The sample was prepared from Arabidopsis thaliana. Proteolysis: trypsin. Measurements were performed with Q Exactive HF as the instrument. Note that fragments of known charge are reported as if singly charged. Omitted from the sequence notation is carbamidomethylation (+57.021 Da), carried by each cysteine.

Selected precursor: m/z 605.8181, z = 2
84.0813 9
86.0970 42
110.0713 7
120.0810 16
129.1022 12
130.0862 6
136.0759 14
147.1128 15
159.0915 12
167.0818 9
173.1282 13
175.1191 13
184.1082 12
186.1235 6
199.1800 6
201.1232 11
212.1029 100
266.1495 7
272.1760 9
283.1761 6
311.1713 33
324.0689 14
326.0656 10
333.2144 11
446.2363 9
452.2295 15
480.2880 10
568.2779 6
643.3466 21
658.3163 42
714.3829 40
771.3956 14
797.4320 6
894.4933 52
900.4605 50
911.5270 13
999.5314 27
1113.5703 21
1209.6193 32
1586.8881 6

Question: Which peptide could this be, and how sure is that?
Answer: PNVWAYFSVK
Estimated confidence: high, 99%

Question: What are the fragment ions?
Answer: 84.0813 = imm K-NH3 | 120.0810 = imm F | 129.1022 = y_1-H2O | 130.0862 = y_1-NH3 | 136.0759 = imm Y | 147.1128 = y_1 | 159.0915 = imm W | 184.1082 = a_2 | 212.1029 = b_2 | 283.1761 = a_3 | 311.1713 = b_3 | 333.2144 = y_3 | 643.3466 = y_5 | 714.3829 = y_6 | 900.4605 = y_7 | 999.5314 = y_8 | 1113.5703 = y_9